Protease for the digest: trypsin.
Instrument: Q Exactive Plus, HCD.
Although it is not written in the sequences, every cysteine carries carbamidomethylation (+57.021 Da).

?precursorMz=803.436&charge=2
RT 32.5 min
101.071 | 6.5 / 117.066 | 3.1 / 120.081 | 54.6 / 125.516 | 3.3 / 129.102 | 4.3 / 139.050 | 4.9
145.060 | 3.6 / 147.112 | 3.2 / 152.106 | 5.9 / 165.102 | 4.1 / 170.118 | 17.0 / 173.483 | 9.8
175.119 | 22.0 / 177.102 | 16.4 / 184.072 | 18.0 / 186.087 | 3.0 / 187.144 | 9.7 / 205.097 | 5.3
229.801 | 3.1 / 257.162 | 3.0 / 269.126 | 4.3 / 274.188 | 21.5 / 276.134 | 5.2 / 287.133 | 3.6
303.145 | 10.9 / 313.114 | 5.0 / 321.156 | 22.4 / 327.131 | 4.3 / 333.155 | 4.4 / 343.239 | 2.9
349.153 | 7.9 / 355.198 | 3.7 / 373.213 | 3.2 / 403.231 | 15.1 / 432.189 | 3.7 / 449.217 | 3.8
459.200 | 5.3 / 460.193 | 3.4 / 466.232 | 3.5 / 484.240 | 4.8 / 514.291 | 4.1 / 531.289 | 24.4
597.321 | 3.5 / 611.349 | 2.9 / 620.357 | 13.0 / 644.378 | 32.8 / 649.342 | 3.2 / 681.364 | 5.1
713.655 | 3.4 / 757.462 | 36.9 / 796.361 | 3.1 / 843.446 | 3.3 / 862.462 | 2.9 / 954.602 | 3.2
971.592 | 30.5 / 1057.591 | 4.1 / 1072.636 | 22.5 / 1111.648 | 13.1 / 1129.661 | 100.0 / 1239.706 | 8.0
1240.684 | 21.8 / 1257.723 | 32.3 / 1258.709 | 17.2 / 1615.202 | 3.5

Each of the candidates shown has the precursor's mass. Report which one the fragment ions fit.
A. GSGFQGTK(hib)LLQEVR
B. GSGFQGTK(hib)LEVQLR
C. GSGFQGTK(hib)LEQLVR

Selected: A, GSGFQGTK(hib)LLQEVR. Count of matched b and y ions: 12 for A, 9 for B and 10 for C.

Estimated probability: 0.90
Peak assignments:
101.071 imm Q
117.066 a2
120.081 imm F
145.060 b2
175.119 y1
177.102 GF-CO internal
184.072 b3-H2O
186.087 QG internal
205.097 GF internal
257.162 y2-NH3
269.126 QGT-H2O internal
274.188 y2
276.134 FQ internal
287.133 QGT internal
321.156 a4
333.155 GFQ internal
349.153 b4
403.231 y3
459.200 b5-H2O
531.289 y4
620.357 y10-H2O^2
644.378 y5
757.462 y6
971.592 y7
1072.636 y8
1111.648 y9-H2O
1129.661 y9
1239.706 y10-H2O
1240.684 y10-NH3
1257.723 y10